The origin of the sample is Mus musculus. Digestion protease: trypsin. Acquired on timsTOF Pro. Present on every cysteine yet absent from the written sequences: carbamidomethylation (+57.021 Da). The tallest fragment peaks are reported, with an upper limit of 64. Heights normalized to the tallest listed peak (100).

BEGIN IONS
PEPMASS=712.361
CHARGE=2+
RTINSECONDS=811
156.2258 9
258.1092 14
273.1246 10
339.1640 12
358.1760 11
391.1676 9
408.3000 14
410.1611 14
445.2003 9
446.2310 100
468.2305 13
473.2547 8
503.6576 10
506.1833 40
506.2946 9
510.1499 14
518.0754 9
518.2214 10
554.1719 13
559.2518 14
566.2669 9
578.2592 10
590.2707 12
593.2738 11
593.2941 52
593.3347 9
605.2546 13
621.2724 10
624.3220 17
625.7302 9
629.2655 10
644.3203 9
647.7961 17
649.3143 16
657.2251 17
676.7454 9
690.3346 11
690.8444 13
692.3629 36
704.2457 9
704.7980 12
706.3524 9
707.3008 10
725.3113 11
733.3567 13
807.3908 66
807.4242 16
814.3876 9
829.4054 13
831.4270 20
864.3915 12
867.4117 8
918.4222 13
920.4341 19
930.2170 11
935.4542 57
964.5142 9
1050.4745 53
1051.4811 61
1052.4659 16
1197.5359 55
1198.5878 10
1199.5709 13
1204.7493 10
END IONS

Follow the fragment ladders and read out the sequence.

Precursor m/z 712.361, charge 2+, neutral mass 1422.707 Da.

Here is the y series, read from the C-terminus and starting from water plus a proton (19.018):
y(n) 446.2310: +427.2132 = a stretch of undetermined residues
y(n) 593.2941: +147.0631 = F
y(n) 692.3629: +99.0688 = V
y(n) 807.3908: +115.0279 = D
y(n) 935.4542: +128.0634 = Q
y(n) 1050.4745: +115.0203 = D
y(n) 1197.5359: +147.0614 = F
Last y ion to whole peptide (MH+): 226.18 = a gap consistent with L/I + L/I

Combined: [226.18]FDQDVF[427.2132]. These steps give only the mass of each gap.

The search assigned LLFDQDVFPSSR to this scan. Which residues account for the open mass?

The gap of 226.18 is LL, calculated 226.168.
The gap of 427.2132 is PSSR, calculated 427.218.
Peptide mass: 1422.714 Da (calculated).

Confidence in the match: 0.99
Peaks accounted for:
* 446.2310 = y4
* 468.2305 = y8^2
* 506.1833 = internal-FDQD
* 590.2707 = y10-18^2
* 593.2941 = y5
* 692.3629 = y6
* 807.3908 = y7
* 814.3876 = b7-17
* 831.4270 = b7
* 918.4222 = y8-17
* 935.4542 = y8
* 1050.4745 = y9
* 1051.4811 = y9 M+1
* 1197.5359 = y10